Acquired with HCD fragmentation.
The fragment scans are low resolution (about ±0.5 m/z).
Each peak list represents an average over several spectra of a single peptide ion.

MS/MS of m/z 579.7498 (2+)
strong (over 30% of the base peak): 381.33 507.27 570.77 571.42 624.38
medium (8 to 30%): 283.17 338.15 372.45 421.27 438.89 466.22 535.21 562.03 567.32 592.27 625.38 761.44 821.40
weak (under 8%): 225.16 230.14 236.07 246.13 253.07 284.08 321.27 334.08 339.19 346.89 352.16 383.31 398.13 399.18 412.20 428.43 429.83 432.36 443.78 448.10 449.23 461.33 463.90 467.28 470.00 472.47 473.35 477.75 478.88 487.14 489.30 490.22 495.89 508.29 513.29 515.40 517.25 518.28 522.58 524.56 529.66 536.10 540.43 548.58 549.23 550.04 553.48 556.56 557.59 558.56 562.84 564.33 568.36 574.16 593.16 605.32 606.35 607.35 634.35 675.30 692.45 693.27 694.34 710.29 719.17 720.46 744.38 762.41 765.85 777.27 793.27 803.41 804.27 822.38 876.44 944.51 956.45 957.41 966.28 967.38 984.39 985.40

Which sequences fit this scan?
1) Q(pyro)GNDHGTQYR, probability 99%

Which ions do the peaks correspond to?
624.38 is y5, 381.33 is y6(2+), 570.77 is precursor-H2O(2+), 535.21 is b5, 625.38 is y5 M+1, 567.32 is y4, 761.44 is y6, 466.22 is y3, 821.40 is b8, 438.89 is y7(2+), 592.27 is b6, 283.17 is b3, 338.15 is y2, 372.45 is y6-H2O(2+), 693.27 is b7, 984.39 is b9, 803.41 is b8-H2O, 762.41 is y6 M+1, 675.30 is b7-H2O, 321.27 is y2-NH3, 606.35 is y5-H2O, 568.36 is y4 M+1, 536.10 is b5 M+1, 518.28 is b5-NH3, 822.38 is b8 M+1, 398.13 is b4, 985.40 is b9 M+1, 467.28 is y3 M+1, 517.25 is b5-H2O, 967.38 is b9-NH3, 876.44 is y7, 593.16 is b6 M+1, 694.34 is b7 M+1, 956.45 is a9, 399.18 is b4 M+1

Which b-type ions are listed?
b3, b4, b5, b6, b7, b8 and b9.

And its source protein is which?
Peptide methionine sulfoxide reductase MsrA (msrA, P0A744), residues 127 to 136.

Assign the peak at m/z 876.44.
m/z 876.44: y7, the last 7 residues (DHGTQYR), charge 1+.